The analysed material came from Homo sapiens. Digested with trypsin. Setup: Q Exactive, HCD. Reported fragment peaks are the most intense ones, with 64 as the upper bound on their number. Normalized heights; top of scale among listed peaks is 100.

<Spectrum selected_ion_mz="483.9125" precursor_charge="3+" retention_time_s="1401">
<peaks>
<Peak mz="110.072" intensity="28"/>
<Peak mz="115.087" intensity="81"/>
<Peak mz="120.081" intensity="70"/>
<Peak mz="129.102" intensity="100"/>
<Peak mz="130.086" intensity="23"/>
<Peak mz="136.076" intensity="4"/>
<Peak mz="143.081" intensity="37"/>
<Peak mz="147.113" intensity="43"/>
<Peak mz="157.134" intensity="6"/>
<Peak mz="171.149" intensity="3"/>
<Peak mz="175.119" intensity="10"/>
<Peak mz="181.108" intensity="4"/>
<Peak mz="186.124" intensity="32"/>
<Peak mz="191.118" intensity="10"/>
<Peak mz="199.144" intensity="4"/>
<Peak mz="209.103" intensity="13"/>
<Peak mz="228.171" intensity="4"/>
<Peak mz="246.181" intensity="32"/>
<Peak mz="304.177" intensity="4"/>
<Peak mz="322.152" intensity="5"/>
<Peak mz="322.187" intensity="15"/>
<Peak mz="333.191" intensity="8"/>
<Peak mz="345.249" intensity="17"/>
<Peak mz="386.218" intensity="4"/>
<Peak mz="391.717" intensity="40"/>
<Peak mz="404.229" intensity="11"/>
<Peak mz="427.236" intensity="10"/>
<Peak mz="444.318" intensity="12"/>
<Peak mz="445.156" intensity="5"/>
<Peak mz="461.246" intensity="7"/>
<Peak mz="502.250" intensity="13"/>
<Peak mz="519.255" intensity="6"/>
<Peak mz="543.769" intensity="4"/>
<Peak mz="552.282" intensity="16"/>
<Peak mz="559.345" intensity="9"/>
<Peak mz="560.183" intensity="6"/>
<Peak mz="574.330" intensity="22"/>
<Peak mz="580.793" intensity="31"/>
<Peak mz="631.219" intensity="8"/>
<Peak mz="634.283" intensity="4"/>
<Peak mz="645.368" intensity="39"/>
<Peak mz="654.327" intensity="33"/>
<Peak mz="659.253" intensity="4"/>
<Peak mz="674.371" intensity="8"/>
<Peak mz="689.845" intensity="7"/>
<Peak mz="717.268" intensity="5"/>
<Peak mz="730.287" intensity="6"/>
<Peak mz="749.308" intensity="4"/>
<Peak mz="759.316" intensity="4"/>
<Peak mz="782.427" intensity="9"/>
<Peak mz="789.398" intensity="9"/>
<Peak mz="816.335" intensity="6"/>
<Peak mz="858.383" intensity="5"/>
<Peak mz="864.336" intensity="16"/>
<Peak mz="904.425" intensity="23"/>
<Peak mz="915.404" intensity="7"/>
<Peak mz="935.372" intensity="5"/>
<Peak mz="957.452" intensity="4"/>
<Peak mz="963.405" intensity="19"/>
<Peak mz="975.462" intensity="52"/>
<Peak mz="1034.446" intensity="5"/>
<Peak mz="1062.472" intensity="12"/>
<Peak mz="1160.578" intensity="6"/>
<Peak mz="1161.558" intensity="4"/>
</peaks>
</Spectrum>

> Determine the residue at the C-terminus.
Lysine, symbol K.

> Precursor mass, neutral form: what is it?
1448.716 Da, i.e. (m/z − 1.00728) × 3.

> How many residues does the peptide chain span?
A total of 14 residues.

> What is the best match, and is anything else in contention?
AAFGKADDDDVVVK 0.99

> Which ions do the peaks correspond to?
y1 at 147.113, y2 at 246.181, y3 at 345.249, y4 at 444.318, y5 at 559.345, y6 at 674.371, y7 at 789.398, y8 at 904.425, y9 at 975.462, y10 2+ at 552.282, y11 at 1160.578, y11 2+ at 580.793, y12 2+ at 654.327, y13 2+ at 689.845, b2 at 143.081, y1-H2O at 129.102, y1-NH3 at 130.086, y2-H2O at 228.171, y9-H2O at 957.452, y10-NH3 2+ at 543.769, a2 at 115.087, VV-CO internal at 171.149, GK internal at 186.124, VV internal at 199.144, FGK internal at 333.191, AFGK internal at 404.229, DDDV internal at 445.156, imm(F) at 120.081

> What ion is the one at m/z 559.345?
mz=559.345; ion=y5; description=the last 5 residues (DVVVK), charge 1+

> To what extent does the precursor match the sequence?
A theoretical m/z of 483.9122 puts the error at +0.7 ppm.

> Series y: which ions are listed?
y1, y2, y3, y4, y5, y6, y7, y8, y9, y10, y11, y12 and y13.

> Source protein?
Talin-2 (TLN2, Q9Y4G6), residues 2478 to 2491.